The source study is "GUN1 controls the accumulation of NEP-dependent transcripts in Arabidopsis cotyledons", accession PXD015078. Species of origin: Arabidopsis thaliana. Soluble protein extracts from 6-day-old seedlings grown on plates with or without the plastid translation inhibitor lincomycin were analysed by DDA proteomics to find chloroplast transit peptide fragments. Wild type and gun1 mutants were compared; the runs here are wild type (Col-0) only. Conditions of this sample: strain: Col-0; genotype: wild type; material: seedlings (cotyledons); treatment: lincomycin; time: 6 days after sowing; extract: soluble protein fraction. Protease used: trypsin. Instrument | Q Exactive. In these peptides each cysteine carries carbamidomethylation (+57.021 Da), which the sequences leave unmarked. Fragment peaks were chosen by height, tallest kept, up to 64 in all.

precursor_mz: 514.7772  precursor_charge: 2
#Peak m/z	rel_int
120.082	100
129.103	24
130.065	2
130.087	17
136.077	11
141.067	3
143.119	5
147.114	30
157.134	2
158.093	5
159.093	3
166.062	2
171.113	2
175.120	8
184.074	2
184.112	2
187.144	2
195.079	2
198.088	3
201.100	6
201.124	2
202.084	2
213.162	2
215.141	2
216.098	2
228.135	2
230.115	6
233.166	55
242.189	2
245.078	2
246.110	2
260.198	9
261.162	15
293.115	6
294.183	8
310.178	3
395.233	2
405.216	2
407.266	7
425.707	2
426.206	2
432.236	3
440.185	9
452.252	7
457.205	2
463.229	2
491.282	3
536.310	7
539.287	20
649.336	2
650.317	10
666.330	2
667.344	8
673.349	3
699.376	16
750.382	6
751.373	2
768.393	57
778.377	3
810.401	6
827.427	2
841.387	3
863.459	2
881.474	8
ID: FLTQSGTFK, very strong, 99%
Formula: C48H73N11O14 | Calculated mass: 1027.5338 Da | Mass error: +5.8 ppm | Share of listed intensity explained: 72% | Neutral mass: 1027.540 Da | Order taken from the database: none
Peak assignments: 120.082 F immonium, 768.393 y7, 233.166 a2, 147.114 y1, 129.103 y1-H2O, 539.287 y5, 130.087 y1-NH3, 261.162 b2, 650.317 y6-NH3, 881.474 y8, 294.183 y2, 667.344 y6, 452.252 y4, 230.115 int. TQ, 750.382 y7-H2O, 198.088 int. QS-H2O, 432.236 y8-H2O 2+, 216.098 int. QS, 751.373 y7-NH3, 863.459 y8-H2O, 649.336 y6-H2O, 215.141 int. LT, 395.233 y3, 246.110 int. SGT, 187.144 int. LT-CO